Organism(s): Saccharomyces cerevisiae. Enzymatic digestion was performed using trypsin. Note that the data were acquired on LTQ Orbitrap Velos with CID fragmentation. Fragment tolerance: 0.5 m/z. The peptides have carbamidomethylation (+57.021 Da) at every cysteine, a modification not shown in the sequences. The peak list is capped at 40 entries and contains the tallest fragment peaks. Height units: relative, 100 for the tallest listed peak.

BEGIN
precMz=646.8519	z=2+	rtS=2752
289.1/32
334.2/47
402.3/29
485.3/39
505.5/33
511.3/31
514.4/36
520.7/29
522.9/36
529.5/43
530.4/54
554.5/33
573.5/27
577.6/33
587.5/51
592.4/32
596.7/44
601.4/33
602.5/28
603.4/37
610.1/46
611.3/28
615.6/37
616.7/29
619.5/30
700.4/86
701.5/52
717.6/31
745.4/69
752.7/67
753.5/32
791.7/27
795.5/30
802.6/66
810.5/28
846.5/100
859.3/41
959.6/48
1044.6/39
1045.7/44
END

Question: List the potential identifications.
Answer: SFVLTTNGAIGGR 99%

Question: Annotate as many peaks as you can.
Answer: y9 846.5 | y8 745.4 | y6 530.4 | y10 959.6 | b3 334.2 | y12^2+ 603.4 | y3 289.1 | y4 402.3

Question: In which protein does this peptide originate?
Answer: Phospholipid-transporting ATPase accessory subunit CDC50 (CDC50, P25656), residues 316 to 328.

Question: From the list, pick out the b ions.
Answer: b3.